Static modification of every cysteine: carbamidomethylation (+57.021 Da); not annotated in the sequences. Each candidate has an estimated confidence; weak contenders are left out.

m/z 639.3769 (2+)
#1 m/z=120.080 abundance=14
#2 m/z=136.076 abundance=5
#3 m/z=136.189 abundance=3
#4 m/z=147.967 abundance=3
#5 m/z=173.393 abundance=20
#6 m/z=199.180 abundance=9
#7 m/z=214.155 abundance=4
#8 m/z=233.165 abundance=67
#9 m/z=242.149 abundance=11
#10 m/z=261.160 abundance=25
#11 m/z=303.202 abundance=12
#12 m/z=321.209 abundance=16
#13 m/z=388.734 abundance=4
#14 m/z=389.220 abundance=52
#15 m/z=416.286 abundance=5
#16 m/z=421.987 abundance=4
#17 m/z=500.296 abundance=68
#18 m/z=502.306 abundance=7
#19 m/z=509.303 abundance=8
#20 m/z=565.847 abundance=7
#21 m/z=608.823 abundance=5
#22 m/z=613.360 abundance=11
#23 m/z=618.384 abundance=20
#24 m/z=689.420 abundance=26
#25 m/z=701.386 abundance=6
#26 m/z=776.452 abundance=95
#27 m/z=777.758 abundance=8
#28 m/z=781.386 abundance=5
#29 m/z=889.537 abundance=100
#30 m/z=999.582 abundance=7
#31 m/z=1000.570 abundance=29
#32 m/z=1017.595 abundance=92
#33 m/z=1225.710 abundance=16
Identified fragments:
120.080  imm. F
214.155  internal-IQ-CO
233.165  a2
242.149  internal-IQ
261.160  b2
303.202  y3
388.734  y8²⁺
389.220  b3
416.286  y4
500.296  y10-H2O²⁺
502.306  b4
509.303  y10²⁺
565.847  y11²⁺
618.384  y6
689.420  y7
776.452  y8
889.537  y9
999.582  y10-H2O
1000.570  y10-NH3
1017.595  y10
Leading candidate: FIQLSATTLGVK [secure, 99%]
Formula: C59H100N14O17; Calculated monoisotopic mass: 1276.7391 Da; Explained intensity: 85%; Bond coverage: 8 of 11; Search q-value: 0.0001; Source protein: Replication-associated recombination protein A (rarA, A0A0D8FQA4); Position in protein: 78-89; Precursor neutral mass: 1276.739 Da; Residues the ladder does not order: G10-K12

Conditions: The sample was obtained from Ferrimicrobium acidiphilum DSM 19497. The sample: run type: fraction series; strain: DSM 19497; material: cells; fraction: basic reverse phase fraction 04. Enzyme used for proteolysis: trypsin. Recorded with HCD fragmentation (instrument: Orbitrap Fusion).